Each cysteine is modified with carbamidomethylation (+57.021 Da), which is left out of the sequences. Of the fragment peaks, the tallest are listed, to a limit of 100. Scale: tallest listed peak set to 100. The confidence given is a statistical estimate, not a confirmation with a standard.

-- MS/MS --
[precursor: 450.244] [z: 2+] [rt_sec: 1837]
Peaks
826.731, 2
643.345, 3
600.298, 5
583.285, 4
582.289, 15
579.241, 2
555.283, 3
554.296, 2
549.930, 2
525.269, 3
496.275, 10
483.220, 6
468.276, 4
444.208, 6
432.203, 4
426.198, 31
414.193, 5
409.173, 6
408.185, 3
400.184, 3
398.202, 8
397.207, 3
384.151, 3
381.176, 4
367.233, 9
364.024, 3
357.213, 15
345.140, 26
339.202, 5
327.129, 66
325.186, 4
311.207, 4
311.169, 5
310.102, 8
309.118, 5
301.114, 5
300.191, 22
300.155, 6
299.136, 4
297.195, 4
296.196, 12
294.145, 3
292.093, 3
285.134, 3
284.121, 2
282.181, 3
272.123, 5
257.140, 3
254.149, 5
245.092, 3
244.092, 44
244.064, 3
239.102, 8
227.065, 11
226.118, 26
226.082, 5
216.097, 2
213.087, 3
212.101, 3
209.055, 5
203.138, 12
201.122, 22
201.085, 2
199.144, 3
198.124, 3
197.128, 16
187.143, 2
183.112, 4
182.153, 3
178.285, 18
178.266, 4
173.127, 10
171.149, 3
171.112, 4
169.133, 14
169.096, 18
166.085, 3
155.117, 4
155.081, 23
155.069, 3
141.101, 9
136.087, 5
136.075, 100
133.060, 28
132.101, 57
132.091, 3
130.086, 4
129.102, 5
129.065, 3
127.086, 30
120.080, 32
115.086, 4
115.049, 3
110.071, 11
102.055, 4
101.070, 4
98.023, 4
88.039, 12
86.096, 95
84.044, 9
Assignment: DQTVVGPAL (confidence 0.99)
Modifications: none | Formula: C39H66N10O14 | Share of listed intensity explained: 45% | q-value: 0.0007 | Species: Homo sapiens | Termini: one end was not made by the enzyme | Order taken from the database: D1-Q2
What each peak is: 84.04 [imm. Q-17], 86.10 [imm. L/I], 88.04 [a1], 101.07 [imm. Q], 132.10 [y1], 203.14 [y2], 216.10 [a2], 226.08 [b2-18], 226.12 [int GPA], 227.07 [b2-17], 244.09 [b2], 254.15 [int VGP], 282.18 [y3-18], 300.19 [y3], 325.19 [int VGPA], 327.13 [b3-18], 339.20 [y4-18], 345.14 [b3], 357.21 [y4], 426.20 [b4-18], 444.21 [b4], 525.27 [b5-18], 582.29 [b6-18], 600.30 [b6]

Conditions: The biological source of the sample is Homo sapiens. Sample details: material: conditioned medium; strain: leader subpopulation. The digestion used trypsin. Spectra from Thermo Orbitrap Fusion Lumos Tribrid, fragmentation method HCD.